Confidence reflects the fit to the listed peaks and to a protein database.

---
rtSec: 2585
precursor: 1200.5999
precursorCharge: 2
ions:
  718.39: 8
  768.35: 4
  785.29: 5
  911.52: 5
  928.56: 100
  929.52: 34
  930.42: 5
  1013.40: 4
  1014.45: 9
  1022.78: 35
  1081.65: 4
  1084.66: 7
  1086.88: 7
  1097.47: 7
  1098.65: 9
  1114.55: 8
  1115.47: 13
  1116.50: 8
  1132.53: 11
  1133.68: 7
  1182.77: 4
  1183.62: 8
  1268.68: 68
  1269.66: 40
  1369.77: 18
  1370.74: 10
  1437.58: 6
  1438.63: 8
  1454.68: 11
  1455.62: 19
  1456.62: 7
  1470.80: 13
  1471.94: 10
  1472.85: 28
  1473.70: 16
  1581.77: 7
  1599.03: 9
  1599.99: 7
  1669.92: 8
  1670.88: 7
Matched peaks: y6 at 718.39 | b7-17 at 785.29 | y8-17 at 911.52 | y8 at 928.56 | y8 M+1 at 929.52 | b8 at 930.42 | b9-18 at 1013.40 | b9-17 at 1014.45 | y19^2+ at 1022.78 | y10 at 1084.66 | y20^2+ at 1086.88 | b10-18 at 1114.55 | b10-17 at 1115.47 | b10-17 M+1 at 1116.50 | b10 at 1132.53 | b10 M+1 at 1133.68 | y12 at 1268.68 | y12 M+1 at 1269.66 | y13 at 1369.77 | y13 M+1 at 1370.74 | b14-18 at 1454.68 | b14-17 at 1455.62 | b14-17 M+1 at 1456.62 | y14 at 1470.80 | y14 M+1 at 1471.94 | b14 at 1472.85 | b14 M+1 at 1473.70 | y15-17 at 1581.77 | y15 at 1599.03 | y15 M+1 at 1599.99 | y16 at 1669.92 | y16 M+1 at 1670.88
Peptide: NNQPNYAQTTPSGVPINTQEVK (probable, 90%)
Elemental formula: C102H162N30O37
Monoisotopic mass: 2399.1717 Da
Mass error: +5.6 ppm
Bonds covered: 10 of 21
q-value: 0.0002
Precursor neutral mass: 2399.185 Da

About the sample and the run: Material from Acidithiobacillus caldus was analysed. Reference proteome of the acidophilic sulfur-oxidising bacterium Acidithiobacillus caldus grown axenically in continuous culture, part of a biomining project studying planktonic and biofilm cells of single and mixed acidophile cultures on chalcopyrite. Sample details: strain: DSM 8584; genome: GCF_000175575.2; setting: axenic continuous culture, 38 °C; medium: Mackintosh basal salt medium with 5 mM potassium tetrathionate, pH 2.0. Digestion was done with trypsin. Instrument = LTQ Orbitrap Elite; fragmentation = CID. Fragment m/z values are accurate only to about 0.5.